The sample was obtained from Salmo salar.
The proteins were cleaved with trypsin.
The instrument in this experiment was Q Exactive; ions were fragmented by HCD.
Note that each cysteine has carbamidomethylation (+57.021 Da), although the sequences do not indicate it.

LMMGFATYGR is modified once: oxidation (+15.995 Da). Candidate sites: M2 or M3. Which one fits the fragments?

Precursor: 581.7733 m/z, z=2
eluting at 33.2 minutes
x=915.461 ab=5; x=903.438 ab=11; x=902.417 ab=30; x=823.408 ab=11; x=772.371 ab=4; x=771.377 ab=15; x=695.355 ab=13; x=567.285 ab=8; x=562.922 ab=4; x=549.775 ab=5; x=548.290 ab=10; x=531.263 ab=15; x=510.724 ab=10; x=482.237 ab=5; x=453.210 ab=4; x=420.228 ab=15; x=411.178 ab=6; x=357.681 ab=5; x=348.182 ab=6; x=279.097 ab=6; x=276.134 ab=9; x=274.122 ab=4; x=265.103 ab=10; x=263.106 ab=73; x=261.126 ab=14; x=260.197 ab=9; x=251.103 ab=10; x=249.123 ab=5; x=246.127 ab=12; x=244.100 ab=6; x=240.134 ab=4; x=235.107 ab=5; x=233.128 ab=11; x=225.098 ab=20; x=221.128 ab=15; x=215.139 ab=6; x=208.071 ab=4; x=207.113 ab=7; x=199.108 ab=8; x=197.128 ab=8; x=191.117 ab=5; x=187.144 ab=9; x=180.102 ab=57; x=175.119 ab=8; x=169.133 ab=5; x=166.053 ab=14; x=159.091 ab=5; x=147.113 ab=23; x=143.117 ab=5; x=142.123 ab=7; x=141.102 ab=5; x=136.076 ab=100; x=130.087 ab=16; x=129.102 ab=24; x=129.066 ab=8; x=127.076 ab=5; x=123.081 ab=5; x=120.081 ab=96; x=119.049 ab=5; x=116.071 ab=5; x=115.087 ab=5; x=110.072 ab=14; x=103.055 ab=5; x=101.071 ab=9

The answer is M2, corresponding to LM[Oxidation]MGFATYGR. M2 fits b2+ at 261.126 and y8+ at 902.417; the alternative, M3, fails to.

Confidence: 99%
Ion assignments: 120.08: imm F, 136.08: imm Y, 175.12: y1+, 197.13: b2-CH4SO+, 233.13: a2+, 261.13: b2+, 276.13: int. GFA, 357.68: y6++, 549.78: p-CH4SO++, 567.29: y5+, 771.38: y7+, 902.42: y8+